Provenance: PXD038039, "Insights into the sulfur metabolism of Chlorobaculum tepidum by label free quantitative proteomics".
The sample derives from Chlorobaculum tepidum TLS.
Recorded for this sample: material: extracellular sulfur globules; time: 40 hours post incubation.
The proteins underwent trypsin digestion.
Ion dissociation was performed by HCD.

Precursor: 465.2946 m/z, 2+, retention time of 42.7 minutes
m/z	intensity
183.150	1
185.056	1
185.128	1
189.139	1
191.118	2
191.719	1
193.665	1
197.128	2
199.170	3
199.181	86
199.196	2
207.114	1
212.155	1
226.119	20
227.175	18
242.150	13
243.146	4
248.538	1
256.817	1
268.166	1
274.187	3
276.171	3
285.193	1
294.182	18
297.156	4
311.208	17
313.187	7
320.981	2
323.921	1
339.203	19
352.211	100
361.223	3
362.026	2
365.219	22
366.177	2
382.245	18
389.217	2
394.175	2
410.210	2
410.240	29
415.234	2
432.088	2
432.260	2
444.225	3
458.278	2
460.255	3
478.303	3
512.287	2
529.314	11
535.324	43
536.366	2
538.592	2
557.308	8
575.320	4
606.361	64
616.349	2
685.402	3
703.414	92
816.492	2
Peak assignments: 294.18 y2, 365.22 y3, 478.30 y4, 535.32 y5, 268.17 y5^2+, 606.36 y6, 703.41 y7, 352.21 y7^2+, 816.49 y8, 227.18 b2, 276.17 y2-H2O, 199.18 a2, 185.13 int(LA), 226.12 int(PAG), 242.15 int(AGL), 313.19 int(AGLA), 339.20 int(LPAG), 389.22 int(GLAF), 410.24 int(PAGLA), 557.31 int(PAGLAF)
Candidate: LLPAGLAFK (secure, 99%)
Elemental formula: C46H76N10O10 | Bond coverage: 7 of 8 | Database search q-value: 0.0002 | Source protein: Bacteriochlorophyll synthase, 23 kDa subunit (bchJ, H2VFJ8) | Protein's organism: Chlorobaculum tepidum